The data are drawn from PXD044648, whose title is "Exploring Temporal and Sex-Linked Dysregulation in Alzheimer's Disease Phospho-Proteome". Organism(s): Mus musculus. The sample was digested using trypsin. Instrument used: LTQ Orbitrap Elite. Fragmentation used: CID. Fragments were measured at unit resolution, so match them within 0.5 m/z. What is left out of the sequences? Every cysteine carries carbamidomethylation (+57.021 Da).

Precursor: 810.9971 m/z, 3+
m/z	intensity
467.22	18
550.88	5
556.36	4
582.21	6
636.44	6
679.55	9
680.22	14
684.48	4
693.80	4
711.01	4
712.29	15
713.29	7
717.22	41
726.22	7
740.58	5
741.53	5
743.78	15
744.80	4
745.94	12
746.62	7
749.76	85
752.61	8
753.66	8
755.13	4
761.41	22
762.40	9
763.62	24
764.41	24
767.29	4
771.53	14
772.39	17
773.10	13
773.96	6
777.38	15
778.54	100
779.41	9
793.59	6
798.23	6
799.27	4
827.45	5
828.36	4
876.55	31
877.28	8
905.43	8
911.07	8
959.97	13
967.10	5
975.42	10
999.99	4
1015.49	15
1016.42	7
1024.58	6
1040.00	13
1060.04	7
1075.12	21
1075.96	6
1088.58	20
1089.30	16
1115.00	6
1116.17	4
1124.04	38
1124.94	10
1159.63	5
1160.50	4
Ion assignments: 467.22 -> y8++ | 582.21 -> b7-H3PO4 | 636.44 -> y11++ | 680.22 -> b7 | 717.22 -> y21-H3PO4+++ | 777.38 -> b8 | 778.54 -> prec-H3PO4+++ | 827.45 -> y16-H3PO4++ | 876.55 -> y16++ | 905.43 -> b9 | 911.07 -> y17-H3PO4++ | 959.97 -> y17++ | 975.42 -> y18-H3PO4++ or b11-H3PO4 | 1015.49 -> y18-H2O++ | 1024.58 -> y18++ | 1060.04 -> y19++ | 1075.12 -> y21-H3PO4++ | 1088.58 -> y20++ | 1124.04 -> y21++ | 1159.63 -> y22++
Interpretation: LAAGAES(+79.97)PQPASGNS(+79.97)PSEDDRSK (highly likely, 90%)
PTMs: phosphorylation on S7 and phosphorylation on S15
Error: -1.8 ppm
Backbone bonds with an ion: 11 of 22
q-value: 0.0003
From protein: Protein kinase C epsilon type (Prkce, P16054)
Neutral mass: 2429.969 Da